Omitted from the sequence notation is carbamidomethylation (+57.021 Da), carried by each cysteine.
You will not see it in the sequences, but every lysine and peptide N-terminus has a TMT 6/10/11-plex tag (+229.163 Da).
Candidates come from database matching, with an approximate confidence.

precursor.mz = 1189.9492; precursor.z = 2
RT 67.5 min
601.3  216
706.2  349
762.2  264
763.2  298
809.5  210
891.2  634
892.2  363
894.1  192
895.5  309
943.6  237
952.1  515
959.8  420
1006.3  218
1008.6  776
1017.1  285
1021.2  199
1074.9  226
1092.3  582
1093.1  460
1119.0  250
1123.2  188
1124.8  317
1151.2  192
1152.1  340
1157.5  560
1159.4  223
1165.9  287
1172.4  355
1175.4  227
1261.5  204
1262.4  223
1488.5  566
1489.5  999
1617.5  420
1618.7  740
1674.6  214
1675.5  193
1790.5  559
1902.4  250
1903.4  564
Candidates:
  MESEGGADDS[+79.9663]AEEGDLLDDD: 0.85
  MES[+79.9663]EGGADDSAEEGDLLDDD: 0.05
Mods: phosphorylation on S10
Monoisotopic mass: 2377.8831 Da
Precursor error: +0.3 ppm
Explained intensity: 25%
Cleavages seen: 6 of 19
Taxon: Homo sapiens
Precursor neutral mass: 2377.884 Da
Order not fixed by the main ion series: M1-E4, G6-D8, D9-E13, D15-L16, L17-D20
Ions assigned (first sequence): 706.2 [b4+]; 762.2 [y7+]; 763.2 [b5+]; 891.2 [y8+ or b7+]; 1006.3 [b8+]; 1261.5 [b11-H3PO4+]; 1488.5 [y13+ or b12+]; 1617.5 [b13+]; 1674.6 [b14+]; 1675.5 [b14+ iso1]; 1902.4 [b16+]

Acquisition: Species of origin: Homo sapiens. Experimental condition: strain: HEK293T; material: cells; extract: phosphopeptide enrichment (Fe-NTA); fraction: 1. Protease used: trypsin. Run on Orbitrap Fusion Lumos, fragmented with CID. Fragment masses are of low resolution, good to about 0.5 m/z.